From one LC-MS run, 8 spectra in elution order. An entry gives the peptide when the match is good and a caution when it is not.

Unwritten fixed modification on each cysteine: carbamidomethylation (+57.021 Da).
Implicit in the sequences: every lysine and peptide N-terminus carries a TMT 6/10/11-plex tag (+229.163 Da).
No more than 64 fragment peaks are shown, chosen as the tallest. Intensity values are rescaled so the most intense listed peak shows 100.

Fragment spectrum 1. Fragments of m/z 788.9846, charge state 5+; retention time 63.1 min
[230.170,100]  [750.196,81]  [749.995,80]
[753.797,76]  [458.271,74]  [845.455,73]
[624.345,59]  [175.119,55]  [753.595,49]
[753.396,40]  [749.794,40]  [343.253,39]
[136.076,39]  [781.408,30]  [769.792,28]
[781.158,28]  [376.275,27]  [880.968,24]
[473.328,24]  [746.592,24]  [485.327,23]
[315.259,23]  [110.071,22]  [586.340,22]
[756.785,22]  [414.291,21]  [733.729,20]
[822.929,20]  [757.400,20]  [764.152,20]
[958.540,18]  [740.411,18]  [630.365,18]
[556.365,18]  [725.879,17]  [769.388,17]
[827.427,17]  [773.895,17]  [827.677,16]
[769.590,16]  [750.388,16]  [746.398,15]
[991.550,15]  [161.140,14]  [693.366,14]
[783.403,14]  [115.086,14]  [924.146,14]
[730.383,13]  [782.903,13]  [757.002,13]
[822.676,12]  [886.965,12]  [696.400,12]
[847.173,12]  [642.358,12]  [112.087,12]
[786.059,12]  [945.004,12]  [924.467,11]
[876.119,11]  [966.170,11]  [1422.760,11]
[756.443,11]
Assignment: IAAASSDLYLRPGSEQPGRPGSHGYVRS(+79.97)PS(+79.97)PSVR [0.60]; or IAAASSDLYLRPGSEQPGRPGS(+79.97)HGYVRSPS(+79.97)PSVR [0.05]; or something else [0.35]
These differ only in where the modification sits.
Annotation (best match):
mz,ion
110.071,H immonium
112.087,R-NH3 immonium
136.076,Y immonium
175.119,y1
230.170,intact tag
315.259,a1
343.253,b1
414.291,b2
458.271,y4
485.327,b3
556.365,b4
624.345,y6-H3PO4
733.729,b19+++
769.388,precursor-H3PO4^5
769.590,precursor-H3PO4^5 isotope
769.792,precursor-H3PO4^5 2nd isotope
845.455,b7
880.968,b15++
945.004,b16++
958.540,b8
966.170,b26+++

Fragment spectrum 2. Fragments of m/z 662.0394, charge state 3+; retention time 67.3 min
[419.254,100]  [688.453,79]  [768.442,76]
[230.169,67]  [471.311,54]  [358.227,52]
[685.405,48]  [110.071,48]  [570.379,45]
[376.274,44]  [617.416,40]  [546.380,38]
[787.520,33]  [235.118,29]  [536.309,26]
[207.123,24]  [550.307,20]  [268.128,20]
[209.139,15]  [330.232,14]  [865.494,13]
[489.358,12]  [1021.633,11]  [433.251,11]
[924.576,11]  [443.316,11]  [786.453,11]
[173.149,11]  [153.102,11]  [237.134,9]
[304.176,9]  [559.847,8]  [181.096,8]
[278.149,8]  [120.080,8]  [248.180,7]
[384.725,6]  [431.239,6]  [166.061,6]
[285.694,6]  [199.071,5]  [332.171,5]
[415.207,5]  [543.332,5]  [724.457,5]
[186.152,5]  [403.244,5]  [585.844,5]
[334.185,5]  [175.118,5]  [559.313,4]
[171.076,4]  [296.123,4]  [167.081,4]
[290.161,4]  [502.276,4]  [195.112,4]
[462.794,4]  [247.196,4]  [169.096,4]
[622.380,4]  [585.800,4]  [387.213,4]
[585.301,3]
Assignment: QIVDT(+79.97)PPHVAAGLK [0.99]
Elemental formula: C81[13C]8H149N20[15N]2O26P | Mass error: +0.2 ppm | Intensity explained: 72% | Cleavages seen: 13 of 13 | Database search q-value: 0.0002 | Protein's organism: Homo sapiens | Residues the ladder does not order: none
Annotation:
mz,ion
110.071,H immonium
195.112,internal PP
207.123,internal PH-CO
209.139,internal HV-CO
230.169,intact tag
235.118,internal PH
237.134,internal HV
330.232,a1
332.171,internal PPH
334.185,internal PHV
358.227,b1
376.274,y1
431.239,internal PPHV
443.316,a2
462.794,y7++
471.311,b2
489.358,y2
502.276,internal PPHVA
546.380,y3
550.307,b8-H3PO4++
559.847,y9++
570.379,b3
617.416,y4
685.405,b4
688.453,y5
768.442,b5-H3PO4
787.520,y6
865.494,b6-H3PO4
924.576,y7
1021.633,y8

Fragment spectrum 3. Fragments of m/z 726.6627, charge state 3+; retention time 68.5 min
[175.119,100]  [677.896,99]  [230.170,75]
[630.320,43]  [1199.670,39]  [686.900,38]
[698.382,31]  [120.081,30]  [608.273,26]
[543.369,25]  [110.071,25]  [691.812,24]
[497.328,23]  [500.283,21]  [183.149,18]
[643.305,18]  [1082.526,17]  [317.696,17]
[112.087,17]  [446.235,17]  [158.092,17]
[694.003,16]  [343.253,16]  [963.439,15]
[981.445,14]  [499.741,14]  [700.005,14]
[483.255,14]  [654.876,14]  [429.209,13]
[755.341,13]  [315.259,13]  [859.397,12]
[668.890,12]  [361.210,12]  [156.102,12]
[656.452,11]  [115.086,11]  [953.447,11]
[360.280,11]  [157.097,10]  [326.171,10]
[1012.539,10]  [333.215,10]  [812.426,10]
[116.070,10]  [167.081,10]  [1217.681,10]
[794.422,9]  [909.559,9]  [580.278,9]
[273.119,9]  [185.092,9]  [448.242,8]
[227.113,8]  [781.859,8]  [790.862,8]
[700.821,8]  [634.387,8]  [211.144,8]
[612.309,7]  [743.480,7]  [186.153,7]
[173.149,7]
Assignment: MSCFSRPSMS(+79.97)PTPLDR [0.85]; or MSCFSRPS(+79.97)MSPTPLDR [0.10]
These differ only in where the modification sits.
Elemental formula: C85[13C]4H146N24[15N]O30PS3 | Mass error: -0.4 ppm | Intensity explained: 43% | Cleavages seen: 8 of 15 | Protein's organism: Homo sapiens | Residues the ladder does not order: S5-R6, P7-S10, P11-T12, P13-D15
Annotation (best match):
mz,ion
112.087,R-NH3 immonium
120.081,F immonium
158.092,y1-NH3
175.119,y1
230.170,intact tag
273.119,y2-NH3
326.171,internal PLD
333.215,a1
361.210,b1
448.242,b2
483.255,y4-NH3
499.741,b6++
500.283,y4
580.278,a3
608.273,b3
691.812,b10-H3PO4++
694.003,precursor-H3PO4+++
698.382,y6
755.341,b4
790.862,b12-H3PO4++
953.447,b15-H3PO4++
981.445,b6-NH3
1082.526,y10-H3PO4

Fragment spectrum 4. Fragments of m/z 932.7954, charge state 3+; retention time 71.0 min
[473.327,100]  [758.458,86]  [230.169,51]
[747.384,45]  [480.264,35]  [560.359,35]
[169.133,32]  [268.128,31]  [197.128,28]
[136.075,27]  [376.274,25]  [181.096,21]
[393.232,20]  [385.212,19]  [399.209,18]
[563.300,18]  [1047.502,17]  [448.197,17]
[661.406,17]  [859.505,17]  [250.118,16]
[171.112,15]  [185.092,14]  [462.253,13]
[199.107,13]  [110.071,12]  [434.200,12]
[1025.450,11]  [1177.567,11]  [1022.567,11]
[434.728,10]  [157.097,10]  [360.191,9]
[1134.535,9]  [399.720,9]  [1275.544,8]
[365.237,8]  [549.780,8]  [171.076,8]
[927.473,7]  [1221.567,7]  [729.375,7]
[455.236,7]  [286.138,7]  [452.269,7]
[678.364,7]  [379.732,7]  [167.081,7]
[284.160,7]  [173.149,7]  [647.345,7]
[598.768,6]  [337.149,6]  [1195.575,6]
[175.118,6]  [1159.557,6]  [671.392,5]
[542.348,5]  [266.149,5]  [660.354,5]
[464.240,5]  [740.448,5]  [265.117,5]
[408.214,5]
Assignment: YSPTS(+79.97)PTYSPTSPVYTPTSPK [0.95]
Elemental formula: C119[13C]8H193N24[15N]2O42P | Mass error: -2.5 ppm | Intensity explained: 74% | Cleavages seen: 10 of 20 | Protein's organism: Homo sapiens | Residues the ladder does not order: P3-T4, S5-V14
Annotation:
mz,ion
136.075,Y immonium
157.097,internal SP-CO
167.081,internal SP-H2O
169.133,internal PV-CO
171.112,internal PT-CO
181.096,internal PT-H2O
185.092,internal SP
197.128,internal PV
199.107,internal PT
230.169,intact tag
265.117,internal TY
266.149,internal SPV-H2O
268.128,internal SPT-H2O
284.160,internal SPV
286.138,internal SPT
360.191,internal PVY
365.237,a1
376.274,y1
379.732,y5++
393.232,b1
452.269,a2
462.253,b2-H2O
473.327,y2
480.264,b2
542.348,y3-H2O
560.359,y3
660.354,b4-H2O
661.406,y4
678.364,b4
740.448,y5-H2O
747.384,b5-H3PO4
758.458,y5
859.505,y6
1022.567,y7
1025.450,b7-H2O
1195.575,b9-H3PO4
1275.544,b9-H2O

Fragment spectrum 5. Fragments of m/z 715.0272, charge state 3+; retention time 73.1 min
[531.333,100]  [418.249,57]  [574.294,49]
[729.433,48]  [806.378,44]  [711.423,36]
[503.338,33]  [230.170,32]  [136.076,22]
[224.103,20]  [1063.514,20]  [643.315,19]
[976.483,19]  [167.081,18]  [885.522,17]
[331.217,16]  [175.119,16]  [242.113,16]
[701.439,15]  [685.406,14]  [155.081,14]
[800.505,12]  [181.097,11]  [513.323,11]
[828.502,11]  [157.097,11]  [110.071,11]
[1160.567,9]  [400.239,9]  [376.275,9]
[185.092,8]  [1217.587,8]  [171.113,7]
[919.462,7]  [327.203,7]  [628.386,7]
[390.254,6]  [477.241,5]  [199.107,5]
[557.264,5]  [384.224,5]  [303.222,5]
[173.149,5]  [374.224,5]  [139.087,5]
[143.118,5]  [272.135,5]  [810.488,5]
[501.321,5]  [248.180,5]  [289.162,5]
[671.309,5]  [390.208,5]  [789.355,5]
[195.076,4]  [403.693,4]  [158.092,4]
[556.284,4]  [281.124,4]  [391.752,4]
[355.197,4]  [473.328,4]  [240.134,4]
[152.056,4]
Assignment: TSLPTVGPSGLYS(+79.97)PSTNR [0.99]
Elemental formula: C87[13C]4H149N23[15N]O33P | Mass error: +1.7 ppm | Intensity explained: 88% | Cleavages seen: 12 of 17 | Protein's organism: Homo sapiens | Residues the ladder does not order: P8-S13
Annotation:
mz,ion
136.076,Y immonium
143.118,internal GL-CO
155.081,internal GP
157.097,internal VG
158.092,y1-NH3
167.081,internal PS-H2O
171.113,internal GL
175.119,y1
181.097,internal PT-H2O
185.092,internal PS
199.107,internal PT
224.103,internal GPS-H2O
230.170,intact tag
242.113,internal GPS
272.135,y2-NH3
289.162,y2
303.222,a1
331.217,b1
355.197,internal PTVG
390.208,y3
390.254,a2
400.239,b2-H2O
403.693,y7-H3PO4++
418.249,b2
477.241,y4
503.338,a3
513.323,b3-H2O
531.333,b3
556.284,y5-H2O
557.264,y5-NH3
574.294,y5
628.386,b4
643.315,y6-H3PO4
701.439,a5
711.423,b5-H2O
729.433,b5
800.505,a6
806.378,y7-H3PO4
810.488,b6-H2O
828.502,b6
885.522,b7
919.462,y8-H3PO4
976.483,y9-H3PO4
1063.514,y10-H3PO4
1160.567,y11-H3PO4
1217.587,y12-H3PO4

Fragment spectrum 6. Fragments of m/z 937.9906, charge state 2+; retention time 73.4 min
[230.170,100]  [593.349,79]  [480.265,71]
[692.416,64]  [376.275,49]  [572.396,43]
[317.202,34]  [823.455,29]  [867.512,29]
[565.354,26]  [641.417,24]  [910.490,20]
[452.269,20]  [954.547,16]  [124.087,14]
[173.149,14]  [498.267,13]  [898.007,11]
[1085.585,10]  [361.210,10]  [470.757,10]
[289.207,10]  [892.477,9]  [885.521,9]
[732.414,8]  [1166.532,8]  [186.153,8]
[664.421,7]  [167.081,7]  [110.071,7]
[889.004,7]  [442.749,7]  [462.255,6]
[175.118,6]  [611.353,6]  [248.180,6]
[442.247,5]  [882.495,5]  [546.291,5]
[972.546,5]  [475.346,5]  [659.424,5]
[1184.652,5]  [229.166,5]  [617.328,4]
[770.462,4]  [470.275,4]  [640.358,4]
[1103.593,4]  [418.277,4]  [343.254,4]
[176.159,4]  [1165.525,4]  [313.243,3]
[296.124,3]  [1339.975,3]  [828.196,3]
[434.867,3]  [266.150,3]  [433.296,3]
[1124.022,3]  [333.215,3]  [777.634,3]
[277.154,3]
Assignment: SYIVMSPES(+79.97)PVK [0.90]; or SYIVMS(+79.97)PESPVK [0.10]
These differ only in where the modification sits.
Elemental formula: C76[13C]8H138N15[15N]2O26PS | Mass error: +0.0 ppm | Intensity explained: 75% | Cleavages seen: 9 of 11 | Protein's organism: Homo sapiens | Residues the ladder does not order: P7-S9
Annotation (best match):
mz,ion
230.170,intact tag
277.154,internal YI
289.207,a1
317.202,b1
376.275,y1
452.269,a2
462.255,b2-H2O
475.346,y2
480.265,b2
565.354,a3
572.396,y3
593.349,b3
641.417,y4-H3PO4
664.421,a4
692.416,b4
770.462,y5-H3PO4
823.455,b5
867.512,y6-H3PO4
882.495,a6
889.004,precursor-H3PO4++
892.477,b6-H2O
910.490,b6
954.547,y7-H3PO4
1085.585,y8-H3PO4
1166.532,y8-NH3
1184.652,y9-H3PO4

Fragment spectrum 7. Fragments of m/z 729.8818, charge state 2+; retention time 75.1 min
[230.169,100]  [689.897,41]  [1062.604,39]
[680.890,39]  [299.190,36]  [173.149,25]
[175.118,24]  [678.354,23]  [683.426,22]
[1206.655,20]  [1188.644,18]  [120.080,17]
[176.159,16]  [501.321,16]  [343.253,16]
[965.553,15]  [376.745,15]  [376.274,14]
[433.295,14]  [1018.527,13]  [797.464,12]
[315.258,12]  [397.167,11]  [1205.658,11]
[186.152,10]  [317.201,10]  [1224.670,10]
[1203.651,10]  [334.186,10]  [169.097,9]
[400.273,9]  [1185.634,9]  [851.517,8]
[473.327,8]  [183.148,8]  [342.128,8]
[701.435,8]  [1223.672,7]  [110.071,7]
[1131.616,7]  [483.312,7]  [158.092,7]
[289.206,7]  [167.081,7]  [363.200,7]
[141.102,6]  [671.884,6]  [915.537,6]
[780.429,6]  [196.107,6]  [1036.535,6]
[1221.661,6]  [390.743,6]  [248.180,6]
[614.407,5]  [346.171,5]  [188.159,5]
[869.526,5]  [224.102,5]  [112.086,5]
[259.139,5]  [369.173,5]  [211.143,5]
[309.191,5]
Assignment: LGTLS(+79.97)PAFSTR [0.99]
Elemental formula: C59[13C]4H105N15[15N]O21P | Mass error: +0.6 ppm | Intensity explained: 41% | Cleavages seen: 7 of 10 | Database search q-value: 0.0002 | Protein's organism: Homo sapiens | Residues the ladder does not order: P6-F8, S9-T10
Annotation:
mz,ion
112.086,R-NH3 immonium
120.080,F immonium
158.092,y1-NH3
175.118,y1
230.169,intact tag
259.139,y2-NH3
315.258,a1
343.253,b1
346.171,y3-NH3
363.200,y3
400.273,b2
473.327,a3
483.312,b3-H2O
501.321,b3
614.407,b4
678.354,y6
680.890,precursor-H3PO4++
683.426,b5-H3PO4
851.517,b7-H3PO4
1018.527,y10-H3PO4

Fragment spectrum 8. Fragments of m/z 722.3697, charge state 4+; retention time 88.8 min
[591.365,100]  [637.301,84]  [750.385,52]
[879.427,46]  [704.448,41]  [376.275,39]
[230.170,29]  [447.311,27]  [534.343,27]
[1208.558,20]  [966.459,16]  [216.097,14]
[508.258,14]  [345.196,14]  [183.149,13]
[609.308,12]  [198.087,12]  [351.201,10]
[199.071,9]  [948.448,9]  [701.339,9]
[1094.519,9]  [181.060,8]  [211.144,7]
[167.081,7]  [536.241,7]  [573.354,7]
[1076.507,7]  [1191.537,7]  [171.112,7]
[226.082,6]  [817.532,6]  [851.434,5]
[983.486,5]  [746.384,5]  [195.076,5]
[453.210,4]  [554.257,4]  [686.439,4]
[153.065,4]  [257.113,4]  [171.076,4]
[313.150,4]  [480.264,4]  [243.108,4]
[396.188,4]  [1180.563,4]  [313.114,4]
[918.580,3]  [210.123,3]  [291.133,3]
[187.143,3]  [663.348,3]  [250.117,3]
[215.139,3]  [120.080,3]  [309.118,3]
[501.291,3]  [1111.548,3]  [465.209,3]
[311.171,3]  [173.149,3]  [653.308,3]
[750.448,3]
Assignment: DYEIESQNPLAS(+79.97)PTNTLLGSAK [0.90]; or DYEIESQNPLASPT(+79.97)NTLLGSAK [0.05]
These differ only in where the modification sits.
Elemental formula: C117[13C]8H203N28[15N]2O45P | Mass error: +1.1 ppm | Intensity explained: 82% | Cleavages seen: 15 of 21 | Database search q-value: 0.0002 | Protein's organism: Homo sapiens | Residues the ladder does not order: P9-N15
Annotation (best match):
mz,ion
171.112,internal LG
183.149,internal PL-CO
187.143,internal TL-CO
198.087,internal SQ-H2O
211.144,internal PL
215.139,internal TL
216.097,internal SQ
230.170,intact tag
243.108,internal QN
313.150,internal PTN
345.196,b1
376.275,y1
447.311,y2
480.264,a2
508.258,b2
534.343,y3
573.354,y4-H2O
591.365,y4
609.308,a3
637.301,b3
686.439,y5-H2O
704.448,y5
750.385,b4
817.532,y6
851.434,a5
879.427,b5
918.580,y7
948.448,b6-H2O
966.459,b6
1076.507,b7-H2O
1094.519,b7
1180.563,a8
1191.537,b8-NH3
1208.558,b8

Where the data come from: Sample from Homo sapiens. Cell lysates digested, labelled with tandem mass tags, phosphopeptides enriched by immobilized metal affinity chromatography (stepwise elution fractions); LC-MS/MS on a Q Exactive with MS2-based TMT quantitation. Digestion of the proteins employed trypsin. Acquisition was done on Q Exactive.